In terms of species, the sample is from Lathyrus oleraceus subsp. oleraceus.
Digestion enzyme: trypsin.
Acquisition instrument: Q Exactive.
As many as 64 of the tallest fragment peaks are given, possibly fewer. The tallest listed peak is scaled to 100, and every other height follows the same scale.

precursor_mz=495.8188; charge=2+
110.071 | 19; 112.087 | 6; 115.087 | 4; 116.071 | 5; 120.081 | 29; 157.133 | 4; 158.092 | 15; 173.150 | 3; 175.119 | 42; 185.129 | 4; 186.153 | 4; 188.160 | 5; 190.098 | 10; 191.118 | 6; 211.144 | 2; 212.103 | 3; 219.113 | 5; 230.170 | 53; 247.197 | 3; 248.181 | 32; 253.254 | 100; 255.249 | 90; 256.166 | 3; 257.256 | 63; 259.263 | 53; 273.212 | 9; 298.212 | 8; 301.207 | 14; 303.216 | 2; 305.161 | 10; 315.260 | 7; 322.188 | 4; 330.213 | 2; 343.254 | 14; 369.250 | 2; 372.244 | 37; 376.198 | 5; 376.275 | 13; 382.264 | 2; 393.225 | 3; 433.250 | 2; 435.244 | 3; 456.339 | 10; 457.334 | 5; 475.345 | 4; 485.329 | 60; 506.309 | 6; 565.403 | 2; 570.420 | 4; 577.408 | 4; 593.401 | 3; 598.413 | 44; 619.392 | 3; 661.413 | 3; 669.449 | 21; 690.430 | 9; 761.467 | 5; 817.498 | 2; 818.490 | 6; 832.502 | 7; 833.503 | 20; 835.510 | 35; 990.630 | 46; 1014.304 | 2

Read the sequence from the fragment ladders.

Neutral precursor mass: 989.623 Da, from m/z 495.8188 at charge 2+.

y ladder as read from the C-terminus, with water plus a proton (19.018) as the base:
y1 175.119: +156.101 = R
y2 322.188: +147.069 = F
y3 393.225: +71.037 = A
y4 506.309: +113.084 = L/I
y5 619.392: +113.083 = L/I
y6 690.430: +71.038 = A
From the final y ion to the whole peptide (MH+): 300.20 = A with the terminal +229.16

b series, N-terminal residue first, counted from a proton (1.007):
b1 301.207: +300.200 = A with the terminal +229.16
b2 372.244: +71.037 = A
b3 485.329: +113.085 = L/I
b4 598.413: +113.084 = L/I
b5 669.449: +71.036 = A
Beyond the last b ion, up to the whole peptide (MH+, less water): 303.17 = a gap that could be F + R

Peptide: [TMT6plex]-AALLAFR | calculated mass: 989.622 Da. The steps do not tell L from I, so the letters chosen there are not shown by the ladders.

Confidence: very strong, 99%
What each peak is:
imm. R-NH3 112.087
imm. F 120.081
y1-NH3 158.092
y1 175.119
intact tag 230.170
a1 273.212
internal ALL 298.212
b1 301.207
y2-NH3 305.161
y2 322.188
internal ALLA 369.250
b2 372.244
y3-NH3 376.198
y3 393.225
a3 457.334
b3 485.329
y4 506.309
a4 570.420
b4 598.413
y5 619.392
b5 669.449
y6 690.430
precursor 990.630